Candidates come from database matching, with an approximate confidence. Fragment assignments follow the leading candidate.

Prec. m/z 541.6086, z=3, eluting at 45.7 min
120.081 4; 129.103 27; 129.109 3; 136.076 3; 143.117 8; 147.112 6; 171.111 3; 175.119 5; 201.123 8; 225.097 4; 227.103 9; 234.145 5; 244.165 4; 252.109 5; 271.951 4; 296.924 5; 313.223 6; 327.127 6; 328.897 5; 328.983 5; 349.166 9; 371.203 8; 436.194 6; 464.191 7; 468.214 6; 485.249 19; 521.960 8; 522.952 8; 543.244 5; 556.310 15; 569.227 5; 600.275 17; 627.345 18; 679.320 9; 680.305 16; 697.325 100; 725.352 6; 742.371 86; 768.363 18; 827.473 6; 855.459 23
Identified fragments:
y1-H2O 129.103
y1 147.112
int HS 225.097
y2 234.145
int NH 252.109
b3 313.223
y6²⁺ 349.166
y3 371.203
int PDNH 464.191
y4-NH3 468.214
y4 485.249
b5 556.310
y5 600.275
b6 627.345
y6-H2O 679.320
y6-NH3 680.305
y6 697.325
b7-NH3 725.352
b7 742.371
y7 768.363
b8 855.459
Candidate: KALENADLAPDNHSK [99%]
Modifications: none | Calculated mass: 1621.8060 Da | Intensity explained: 79% | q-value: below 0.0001 | Order taken from the database: K1-L3, E4-N5

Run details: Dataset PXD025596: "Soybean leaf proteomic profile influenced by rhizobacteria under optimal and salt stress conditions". Material from Glycine max was analysed. The sample: material: leaf; setting: growth chamber, vermiculite; time: 28 days after planting. Digestion enzyme: trypsin. The instrument used was Q Exactive HF.